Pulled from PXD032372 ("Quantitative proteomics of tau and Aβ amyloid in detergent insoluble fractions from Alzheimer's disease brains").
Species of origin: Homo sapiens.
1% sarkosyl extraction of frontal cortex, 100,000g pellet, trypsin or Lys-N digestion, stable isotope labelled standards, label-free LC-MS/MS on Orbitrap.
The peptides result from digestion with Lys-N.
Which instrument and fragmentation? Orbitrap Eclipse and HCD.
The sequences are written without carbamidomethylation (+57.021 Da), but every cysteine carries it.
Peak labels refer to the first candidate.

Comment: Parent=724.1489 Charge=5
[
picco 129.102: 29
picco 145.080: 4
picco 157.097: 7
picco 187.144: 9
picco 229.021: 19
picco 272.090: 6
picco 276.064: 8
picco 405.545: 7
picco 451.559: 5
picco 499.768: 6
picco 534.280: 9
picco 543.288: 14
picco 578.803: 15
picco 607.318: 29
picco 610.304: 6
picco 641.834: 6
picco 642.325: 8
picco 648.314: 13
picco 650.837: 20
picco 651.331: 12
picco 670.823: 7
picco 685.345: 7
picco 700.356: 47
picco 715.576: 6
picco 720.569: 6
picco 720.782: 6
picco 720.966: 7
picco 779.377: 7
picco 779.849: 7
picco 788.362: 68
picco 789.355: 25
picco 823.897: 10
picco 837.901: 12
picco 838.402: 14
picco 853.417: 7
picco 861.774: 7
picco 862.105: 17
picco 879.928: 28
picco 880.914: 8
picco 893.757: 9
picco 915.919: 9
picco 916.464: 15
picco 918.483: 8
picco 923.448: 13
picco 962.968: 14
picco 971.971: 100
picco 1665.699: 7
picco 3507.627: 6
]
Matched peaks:
- 700.36: y11^2
- 879.93: y14^2
- 923.45: y15^2
- 971.97: y16^2
- 648.31: y16^3
- 499.77: b9^2
- 543.29: b10^2
- 578.80: b11^2
- 607.32: b12^2
- 650.84: b13^2
- 788.36: b15^2
- 837.90: b16^2
- 962.97: y16-H2O^2
- 534.28: b10-H2O^2
- 641.83: b13-H2O^2
- 642.33: b13-NH3^2
- 779.85: b15-NH3^2
- 276.06: internal CD
- 838.40: b16^2 iso1
Call: KQQERVASASAGSCDVPSPFN(deam)HRPGRPYCPFI (confidence 0.85)
Precursor error: -0.5 ppm
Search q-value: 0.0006
From protein: Isoform 3 of Drebrin (DBN1, Q16643-3)
Species: Homo sapiens
Neutral mass: 3615.708 Da